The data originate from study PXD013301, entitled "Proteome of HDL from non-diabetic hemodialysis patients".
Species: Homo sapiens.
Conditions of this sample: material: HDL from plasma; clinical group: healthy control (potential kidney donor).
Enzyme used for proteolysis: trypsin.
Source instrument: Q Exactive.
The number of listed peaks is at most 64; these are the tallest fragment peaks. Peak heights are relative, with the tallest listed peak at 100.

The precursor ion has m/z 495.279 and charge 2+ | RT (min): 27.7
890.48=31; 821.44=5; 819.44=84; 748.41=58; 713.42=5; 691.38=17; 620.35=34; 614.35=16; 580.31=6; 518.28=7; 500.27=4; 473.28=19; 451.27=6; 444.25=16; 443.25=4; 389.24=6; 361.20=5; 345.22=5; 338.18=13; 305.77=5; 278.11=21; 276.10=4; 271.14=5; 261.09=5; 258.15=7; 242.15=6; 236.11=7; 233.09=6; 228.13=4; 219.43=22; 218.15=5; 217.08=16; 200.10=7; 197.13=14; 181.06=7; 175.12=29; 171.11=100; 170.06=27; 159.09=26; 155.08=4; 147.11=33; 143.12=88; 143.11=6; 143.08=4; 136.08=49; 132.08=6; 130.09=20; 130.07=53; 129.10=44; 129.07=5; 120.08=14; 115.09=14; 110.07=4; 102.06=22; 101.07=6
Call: VAAGAFQGLR [near certain, 99%]
Mods: none
Elemental formula: C44H72N14O12
Calculated mass: 988.5454 Da
Bonds covered: 7 of 9
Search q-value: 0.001
Source protein: Leucine-rich alpha-2-glycoprotein (LRG1, P02750)
Location: 251-260
Taxon: Homo sapiens
Measured neutral mass: 988.543 Da
Residues whose order the peaks leave open: G4-A5, G8-L9
Ions assigned: b2 171.11, a2 143.12, y8 819.44, y7 748.41, y5 620.35, y9 890.48, y1 175.12, y4 473.28, imm. F 120.08, AA-CO internal 115.09, AAG internal 200.10, b3 242.15, imm. Q 101.07, y3 345.22, AAGA internal 271.14, AG internal 129.07, AA internal 143.08